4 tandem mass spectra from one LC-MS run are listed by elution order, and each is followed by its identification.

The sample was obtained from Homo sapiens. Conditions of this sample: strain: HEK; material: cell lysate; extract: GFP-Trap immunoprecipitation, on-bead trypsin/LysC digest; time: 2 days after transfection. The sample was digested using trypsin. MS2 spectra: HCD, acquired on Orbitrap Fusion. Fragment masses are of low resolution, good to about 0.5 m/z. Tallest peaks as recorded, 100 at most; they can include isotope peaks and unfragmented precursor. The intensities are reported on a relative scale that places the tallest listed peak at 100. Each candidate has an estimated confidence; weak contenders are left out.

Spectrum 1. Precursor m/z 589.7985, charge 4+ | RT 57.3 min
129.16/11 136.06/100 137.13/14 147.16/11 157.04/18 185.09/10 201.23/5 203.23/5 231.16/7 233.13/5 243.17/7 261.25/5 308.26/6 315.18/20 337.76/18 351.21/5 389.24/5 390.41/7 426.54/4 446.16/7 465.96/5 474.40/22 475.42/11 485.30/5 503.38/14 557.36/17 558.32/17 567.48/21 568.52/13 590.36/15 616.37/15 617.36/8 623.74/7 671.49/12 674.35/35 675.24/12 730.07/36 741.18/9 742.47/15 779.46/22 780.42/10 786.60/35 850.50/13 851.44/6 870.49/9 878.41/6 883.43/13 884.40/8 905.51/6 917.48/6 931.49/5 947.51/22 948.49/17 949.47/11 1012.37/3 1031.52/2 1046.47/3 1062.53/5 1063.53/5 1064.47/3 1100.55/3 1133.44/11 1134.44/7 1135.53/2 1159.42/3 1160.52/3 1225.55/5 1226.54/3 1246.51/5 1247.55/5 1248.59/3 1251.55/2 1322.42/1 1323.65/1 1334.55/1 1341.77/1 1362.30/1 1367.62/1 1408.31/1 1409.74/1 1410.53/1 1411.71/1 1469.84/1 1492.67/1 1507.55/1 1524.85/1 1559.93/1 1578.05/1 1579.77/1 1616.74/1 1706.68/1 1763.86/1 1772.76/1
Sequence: SPADQDRFICIYPAYLNNKK (prob. 0.90)
Explained peaks: 129.16 [y1-H2O], 136.06 [imm Y], 147.16 [y1], 157.04 [a2], 185.09 [b2], 389.24 [y3], 390.41 [y6++], 474.40 [y8++], 485.30 [y4-H2O], 503.38 [y4], 567.48 [b10++], 616.37 [y5], 617.36 [y5 13C], 623.74 [b11++], 779.46 [y6], 780.42 [y6 13C], 850.50 [y7], 851.44 [y7 13C], 917.48 [b8], 947.51 [y8], 948.49 [y8 13C], 1133.44 [b10], 1134.44 [b10 13C], 1246.51 [b11], 1247.55 [b11 13C], 1409.74 [b12]

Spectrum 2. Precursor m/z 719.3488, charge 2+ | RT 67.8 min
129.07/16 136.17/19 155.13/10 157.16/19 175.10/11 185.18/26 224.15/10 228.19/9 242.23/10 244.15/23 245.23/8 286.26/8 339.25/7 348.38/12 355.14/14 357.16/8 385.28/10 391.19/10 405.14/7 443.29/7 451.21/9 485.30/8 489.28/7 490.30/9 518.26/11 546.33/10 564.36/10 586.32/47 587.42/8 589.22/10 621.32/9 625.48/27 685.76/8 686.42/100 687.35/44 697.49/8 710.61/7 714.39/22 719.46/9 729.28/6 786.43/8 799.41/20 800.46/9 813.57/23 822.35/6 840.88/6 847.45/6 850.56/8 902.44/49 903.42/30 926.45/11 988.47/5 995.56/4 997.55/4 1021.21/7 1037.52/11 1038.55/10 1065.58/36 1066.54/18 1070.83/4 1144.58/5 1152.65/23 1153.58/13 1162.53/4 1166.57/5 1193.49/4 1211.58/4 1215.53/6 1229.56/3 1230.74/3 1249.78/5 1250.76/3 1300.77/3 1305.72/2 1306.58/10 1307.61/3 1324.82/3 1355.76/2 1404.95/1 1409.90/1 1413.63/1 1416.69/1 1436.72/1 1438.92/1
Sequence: MGPSYCLPPTFPK (prob. 0.90)
Explained peaks: 129.07 [y1-H2O], 136.17 [imm Y], 244.15 [y2], 286.26 [b3], 355.14 [b4-H2O], 391.19 [y3], 518.26 [b5-H2O], 589.22 [y5], 621.32 [b6-H2O], 625.48 [y11++], 686.42 [y6], 687.35 [y6 13C], 799.41 [y7], 800.46 [y7 13C], 902.44 [y8], 903.42 [y8 13C], 1065.58 [y9], 1066.54 [y9 13C], 1152.65 [y10], 1153.58 [y10 13C], 1166.57 [a11], 1249.78 [y11], 1250.76 [y11 13C], 1306.58 [y12], 1307.61 [y12 13C]

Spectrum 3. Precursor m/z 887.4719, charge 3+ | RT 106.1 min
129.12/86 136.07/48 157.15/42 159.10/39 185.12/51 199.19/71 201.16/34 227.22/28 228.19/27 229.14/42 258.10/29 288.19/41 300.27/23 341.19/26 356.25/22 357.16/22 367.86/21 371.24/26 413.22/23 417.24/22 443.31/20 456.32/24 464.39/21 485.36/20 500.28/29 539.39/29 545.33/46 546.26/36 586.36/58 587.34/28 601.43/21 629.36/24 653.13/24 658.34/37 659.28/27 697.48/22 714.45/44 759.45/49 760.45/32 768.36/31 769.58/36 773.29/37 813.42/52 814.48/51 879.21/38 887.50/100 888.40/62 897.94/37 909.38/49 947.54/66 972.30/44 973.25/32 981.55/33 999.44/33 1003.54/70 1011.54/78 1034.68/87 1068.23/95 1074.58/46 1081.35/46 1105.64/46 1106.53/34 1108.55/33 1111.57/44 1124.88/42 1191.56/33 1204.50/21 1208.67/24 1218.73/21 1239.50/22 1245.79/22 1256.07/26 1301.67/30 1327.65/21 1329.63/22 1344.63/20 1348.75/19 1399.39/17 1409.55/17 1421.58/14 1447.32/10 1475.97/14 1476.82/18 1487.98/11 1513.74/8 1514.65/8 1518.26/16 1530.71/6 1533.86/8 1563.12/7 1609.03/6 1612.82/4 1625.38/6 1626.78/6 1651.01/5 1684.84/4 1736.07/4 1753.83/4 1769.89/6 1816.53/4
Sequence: AINNSFAPEKLQELAFQTIQEIR (prob. 0.99)
Explained peaks: 157.15 [a2 or y1-H2O], 185.12 [b2], 288.19 [y2], 413.22 [b4], 417.24 [y3], 500.28 [b5], 545.33 [y4], 629.36 [b6-H2O], 658.34 [y5], 759.45 [y6], 769.58 [b14-H2O++], 972.30 [y16++], 1034.68 [y8], 1081.35 [y18++], 1105.64 [y9], 1106.53 [y9 13C], 1124.88 [y19++], 1218.73 [y10], 1626.78 [b15]

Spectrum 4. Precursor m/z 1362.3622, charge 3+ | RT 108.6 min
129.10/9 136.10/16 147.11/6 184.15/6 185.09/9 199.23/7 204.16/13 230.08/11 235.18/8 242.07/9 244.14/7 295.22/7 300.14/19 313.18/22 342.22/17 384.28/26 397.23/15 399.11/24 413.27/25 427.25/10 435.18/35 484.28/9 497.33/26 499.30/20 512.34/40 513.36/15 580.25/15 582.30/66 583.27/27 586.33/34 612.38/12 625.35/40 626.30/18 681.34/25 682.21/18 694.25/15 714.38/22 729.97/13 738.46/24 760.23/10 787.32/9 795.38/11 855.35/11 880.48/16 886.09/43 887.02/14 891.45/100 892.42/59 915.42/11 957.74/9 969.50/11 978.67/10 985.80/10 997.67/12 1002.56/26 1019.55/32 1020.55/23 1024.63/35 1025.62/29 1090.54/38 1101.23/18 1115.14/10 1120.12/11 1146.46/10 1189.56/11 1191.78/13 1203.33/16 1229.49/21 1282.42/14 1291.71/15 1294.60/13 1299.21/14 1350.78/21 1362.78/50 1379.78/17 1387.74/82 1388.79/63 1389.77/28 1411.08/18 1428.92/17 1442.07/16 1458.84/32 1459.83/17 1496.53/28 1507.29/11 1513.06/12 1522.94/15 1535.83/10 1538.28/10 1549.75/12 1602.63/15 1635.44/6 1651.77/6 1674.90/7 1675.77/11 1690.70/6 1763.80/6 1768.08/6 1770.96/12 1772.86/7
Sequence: IDLAVLLGKTPSTMENDSSNLDPSQAPSLAQPLVFSNSK (prob. 0.99)
Explained peaks: 129.10 [y1-H2O], 147.11 [y1], 342.22 [b3], 413.27 [b4], 435.18 [y4], 484.28 [a5], 512.34 [b5], 513.36 [b5 13C], 582.30 [y5], 583.27 [y5 13C], 625.35 [b6], 626.30 [b6 13C], 681.34 [y6], 729.97 [y14++], 738.46 [b7], 795.38 [b8], 886.09 [y17++], 891.45 [y8], 892.42 [y8 13C], 1019.55 [y9], 1020.55 [y9 13C], 1024.63 [b10], 1025.62 [b10 13C], 1090.54 [y10], 1291.71 [b13-H2O], 1379.78 [y26-H2O++], 1387.74 [y13], 1458.84 [y14], 1459.83 [y14 13C], 1770.96 [y17]